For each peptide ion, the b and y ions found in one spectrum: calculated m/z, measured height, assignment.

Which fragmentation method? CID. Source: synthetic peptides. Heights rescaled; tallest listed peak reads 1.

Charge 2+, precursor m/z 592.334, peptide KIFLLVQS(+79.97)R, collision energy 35
175.119 (rel. 0.04) = y1
242.186 (rel. 0.40) = b2
342.117 (rel. 0.16) = y2
357.749 (rel. 0.01) = b6++
389.255 (rel. 0.20) = b3
470.176 (rel. 0.16) = y3
471.744 (rel. 0.67) = y7++
502.339 (rel. 0.58) = b4
505.278 (rel. 0.04) = b8++
528.286 (rel. 0.12) = y8++
569.244 (rel. 0.97) = y4
615.423 (rel. 1.00) = b5
682.328 (rel. 0.79) = y5
714.491 (rel. 0.63) = b6
795.412 (rel. 0.43) = y6
842.550 (rel. 0.31) = b7
942.481 (rel. 0.98) = y7
1009.548 (rel. 0.04) = b8
1055.565 (rel. 0.55) = y8

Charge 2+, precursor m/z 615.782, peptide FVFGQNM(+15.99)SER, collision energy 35
247.144 (rel. 0.12) = b2
304.162 (rel. 0.02) = y2
390.669 (rel. 0.02) = y6++
391.194 (rel. 0.06) = y3
394.213 (rel. 0.05) = b3
419.180 (rel. 0.02) = y7++
451.234 (rel. 0.02) = b4
492.714 (rel. 1.00) = y8++
538.229 (rel. 0.05) = y4
542.248 (rel. 0.04) = y9++
579.293 (rel. 0.04) = b5
652.272 (rel. 0.11) = y5
693.336 (rel. 0.01) = b6
780.331 (rel. 0.05) = y6
837.352 (rel. 0.30) = y7
840.371 (rel. 0.02) = b7
984.420 (rel. 0.36) = y8
1056.446 (rel. 0.03) = b9

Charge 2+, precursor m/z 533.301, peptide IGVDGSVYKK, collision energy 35
171.113 (rel. 0.05) = b2
270.181 (rel. 0.05) = b3
275.208 (rel. 0.04) = y2
341.200 (rel. 0.05) = y6++
385.208 (rel. 0.30) = b4
398.714 (rel. 0.05) = y7++
438.271 (rel. 0.09) = y3
448.248 (rel. 0.41) = y8++
476.759 (rel. 1.00) = y9++
624.372 (rel. 0.06) = y5
628.330 (rel. 0.03) = b7
681.393 (rel. 0.52) = y6
791.393 (rel. 0.03) = b8
796.420 (rel. 0.51) = y7
895.488 (rel. 0.13) = y8
919.488 (rel. 0.11) = b9
952.510 (rel. 0.22) = y9

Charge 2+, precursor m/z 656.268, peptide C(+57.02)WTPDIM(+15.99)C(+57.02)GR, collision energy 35
347.117 (rel. 0.37) = b2
392.171 (rel. 0.03) = y3
432.689 (rel. 0.08) = y7++
448.165 (rel. 0.50) = b3
483.213 (rel. 0.08) = y8++
539.206 (rel. 0.09) = y4
767.317 (rel. 0.02) = y6
773.329 (rel. 0.03) = b6
864.370 (rel. 1.00) = y7
920.364 (rel. 0.02) = b7
965.418 (rel. 0.52) = y8

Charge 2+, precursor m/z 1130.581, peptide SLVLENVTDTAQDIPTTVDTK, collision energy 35
363.187 (rel. 0.06) = y3
462.256 (rel. 0.03) = y4
563.304 (rel. 0.03) = y5
656.361 (rel. 0.02) = b6
755.430 (rel. 0.05) = b7
761.404 (rel. 1.00) = y7
856.477 (rel. 0.02) = b8
874.488 (rel. 0.09) = y8
971.504 (rel. 0.03) = b9
980.989 (rel. 0.02) = y18++
989.515 (rel. 0.08) = y9
1030.523 (rel. 0.01) = y19++
1072.552 (rel. 0.05) = b10
1117.573 (rel. 0.05) = y10
1143.589 (rel. 0.02) = b11
1188.611 (rel. 0.06) = y11
1271.648 (rel. 0.04) = b12
1289.658 (rel. 0.05) = y12
1386.675 (rel. 0.09) = b13
1404.685 (rel. 0.05) = y13
1499.759 (rel. 0.44) = b14
1505.733 (rel. 0.11) = y14
1604.801 (rel. 0.02) = y15
1697.859 (rel. 0.02) = b16
1718.844 (rel. 0.03) = y16
1798.907 (rel. 0.01) = b17
1897.975 (rel. 0.08) = b18

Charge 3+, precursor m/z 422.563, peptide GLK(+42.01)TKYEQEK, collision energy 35
147.113 (rel. 0.02) = y1
171.113 (rel. 0.09) = b2
276.155 (rel. 0.02) = y2
285.684 (rel. 0.03) = b5++
341.218 (rel. 0.14) = b3
348.664 (rel. 0.05) = y5++
367.216 (rel. 0.02) = b6++
404.214 (rel. 0.04) = y3
412.711 (rel. 0.02) = y6++
442.266 (rel. 0.05) = b4
463.235 (rel. 0.32) = y7++
533.257 (rel. 0.05) = y4
548.288 (rel. 1.00) = y8++
560.288 (rel. 0.02) = b9++
570.361 (rel. 0.01) = b5
604.830 (rel. 0.01) = y9++
696.320 (rel. 0.09) = y5

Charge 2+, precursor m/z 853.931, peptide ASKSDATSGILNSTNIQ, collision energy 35
287.171 (rel. 0.02) = b3
374.203 (rel. 0.03) = y3
374.677 (rel. 0.03) = b8++
459.730 (rel. 0.04) = b10++
489.230 (rel. 0.08) = b5
516.272 (rel. 0.01) = b11++
560.267 (rel. 0.13) = b6
562.283 (rel. 0.14) = y5
573.293 (rel. 0.05) = b12++
661.315 (rel. 0.30) = b7
667.333 (rel. 0.09) = b14++
676.326 (rel. 0.27) = y6
748.347 (rel. 0.23) = b8
774.897 (rel. 0.09) = y15++
780.897 (rel. 0.02) = b16++
789.410 (rel. 0.99) = y7
805.369 (rel. 0.23) = b9
818.413 (rel. 0.11) = y16++
902.494 (rel. 0.11) = y8
918.453 (rel. 1.00) = b10
959.516 (rel. 0.15) = y9
1031.537 (rel. 0.56) = b11
1046.548 (rel. 0.26) = y10
1145.580 (rel. 0.27) = b12
1147.595 (rel. 0.17) = y11
1218.632 (rel. 0.07) = y12
1333.659 (rel. 0.02) = y13
1420.691 (rel. 0.08) = y14

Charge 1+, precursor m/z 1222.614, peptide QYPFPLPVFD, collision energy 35
477.234 (rel. 0.42) = y4
590.318 (rel. 0.02) = y5
687.371 (rel. 0.56) = y6
746.387 (rel. 0.23) = b6
834.440 (rel. 0.04) = y7
931.492 (rel. 1.00) = y8
942.508 (rel. 0.14) = b8
1089.577 (rel. 0.23) = b9
1094.556 (rel. 0.04) = y9

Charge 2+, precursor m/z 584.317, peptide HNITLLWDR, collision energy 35
175.119 (rel. 0.07) = y1
252.109 (rel. 0.40) = b2
290.146 (rel. 0.04) = y2
365.193 (rel. 0.16) = b3
402.224 (rel. 0.04) = y6++
458.766 (rel. 0.02) = y7++
466.241 (rel. 0.07) = b4
476.225 (rel. 0.16) = y3
497.261 (rel. 0.02) = b8++
515.788 (rel. 0.06) = y8++
579.325 (rel. 0.04) = b5
589.309 (rel. 0.08) = y4
692.409 (rel. 0.13) = b6
702.393 (rel. 0.21) = y5
803.441 (rel. 0.85) = y6
878.488 (rel. 0.06) = b7
916.525 (rel. 1.00) = y7
993.515 (rel. 0.19) = b8
1030.568 (rel. 0.85) = y8

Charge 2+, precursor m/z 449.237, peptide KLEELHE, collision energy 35
148.060 (rel. 0.07) = y1
242.186 (rel. 0.09) = b2
250.639 (rel. 0.09) = b4++
285.119 (rel. 0.20) = y2
371.229 (rel. 0.09) = b3
375.711 (rel. 1.00) = b6++
385.190 (rel. 0.41) = y6++
398.203 (rel. 0.32) = y3
500.271 (rel. 0.14) = b4
527.246 (rel. 0.14) = y4
613.356 (rel. 0.30) = b5
656.289 (rel. 0.55) = y5
750.414 (rel. 0.18) = b6
769.373 (rel. 0.75) = y6

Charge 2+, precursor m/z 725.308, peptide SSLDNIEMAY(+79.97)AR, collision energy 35
246.156 (rel. 0.09) = y2
288.155 (rel. 0.03) = b3
403.182 (rel. 0.09) = b4
467.199 (rel. 0.02) = y7++
489.186 (rel. 0.55) = y3
517.225 (rel. 0.08) = b5
560.223 (rel. 0.45) = y4
581.734 (rel. 0.04) = y9++
630.309 (rel. 0.49) = b6
638.276 (rel. 0.38) = y10++
681.792 (rel. 0.11) = y11++
691.263 (rel. 0.54) = y5
759.352 (rel. 0.11) = b7
820.306 (rel. 1.00) = y6
890.392 (rel. 0.12) = b8
933.390 (rel. 0.21) = y7
961.430 (rel. 0.13) = b9
1047.433 (rel. 0.18) = y8
1162.460 (rel. 0.21) = y9
1204.459 (rel. 0.11) = b10
1275.496 (rel. 0.06) = b11

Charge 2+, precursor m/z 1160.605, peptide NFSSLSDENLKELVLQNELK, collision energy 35
389.239 (rel. 0.08) = y3
436.183 (rel. 0.05) = b4
503.282 (rel. 0.24) = y4
549.267 (rel. 0.11) = b5
618.299 (rel. 0.05) = b11++
631.341 (rel. 0.42) = y5
636.299 (rel. 0.05) = b6
663.903 (rel. 0.05) = y11++
682.820 (rel. 0.05) = b12++
720.925 (rel. 0.11) = y12++
739.362 (rel. 0.18) = b13++
744.425 (rel. 1.00) = y6
751.326 (rel. 0.13) = b7
785.446 (rel. 0.11) = y13++
788.896 (rel. 0.21) = b14++
842.959 (rel. 0.05) = y14++
843.493 (rel. 0.71) = y7
845.438 (rel. 0.16) = b15++
880.368 (rel. 0.24) = b8
943.017 (rel. 0.26) = y16++
956.578 (rel. 0.53) = y8
966.489 (rel. 0.08) = b17++
986.534 (rel. 0.05) = y17++
994.411 (rel. 0.08) = b9
1030.050 (rel. 0.66) = y18++
1031.010 (rel. 0.29) = b18++
1085.620 (rel. 0.71) = y9
1103.584 (rel. 0.13) = y19++
1107.495 (rel. 0.39) = b10
1213.715 (rel. 0.34) = y10
1235.590 (rel. 0.11) = b11
1326.799 (rel. 0.24) = y11
1364.633 (rel. 0.24) = b12
1440.842 (rel. 0.34) = y12
1477.717 (rel. 0.37) = b13
1569.885 (rel. 0.42) = y13
1576.785 (rel. 0.63) = b14
1684.912 (rel. 0.16) = y14
1689.869 (rel. 0.21) = b15
1771.944 (rel. 0.32) = y15
1817.928 (rel. 0.03) = b16
1885.028 (rel. 0.08) = y16
1931.971 (rel. 0.08) = b17

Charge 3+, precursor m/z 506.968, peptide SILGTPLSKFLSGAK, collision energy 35
201.123 (rel. 0.07) = b2
314.207 (rel. 0.02) = b3
603.348 (rel. 0.16) = y12++
651.377 (rel. 0.04) = b13++
659.890 (rel. 1.00) = y13++

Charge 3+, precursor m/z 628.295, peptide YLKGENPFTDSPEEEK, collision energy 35
203.103 (rel. 0.03) = y3++
231.639 (rel. 0.02) = b4++
267.624 (rel. 0.02) = y4++
276.155 (rel. 0.13) = y2
277.155 (rel. 0.19) = b2
316.150 (rel. 0.08) = y5++
353.182 (rel. 0.02) = b6++
359.666 (rel. 0.11) = y6++
401.708 (rel. 0.14) = b7++
405.250 (rel. 0.07) = b3
417.180 (rel. 0.07) = y7++
462.271 (rel. 0.06) = b4
467.704 (rel. 0.41) = y8++
475.243 (rel. 0.47) = b8++
525.766 (rel. 0.58) = b9++
534.241 (rel. 0.06) = y4
541.238 (rel. 0.27) = y9++
583.280 (rel. 0.39) = b10++
589.764 (rel. 1.00) = y10++
591.314 (rel. 0.09) = b5
631.293 (rel. 0.04) = y5
675.322 (rel. 0.07) = b12++
705.357 (rel. 0.80) = b6
711.307 (rel. 0.04) = y12++
718.325 (rel. 0.48) = y6
739.818 (rel. 0.06) = y13++
802.409 (rel. 0.35) = b7
804.365 (rel. 0.73) = b14++
833.352 (rel. 0.70) = y7
860.407 (rel. 0.09) = y15++
868.886 (rel. 0.13) = b15++
934.400 (rel. 0.59) = y8
949.478 (rel. 0.29) = b8
1050.526 (rel. 0.04) = b9
1081.468 (rel. 0.04) = y9
1165.552 (rel. 0.02) = b10
1178.521 (rel. 0.02) = y10
1252.584 (rel. 0.02) = b11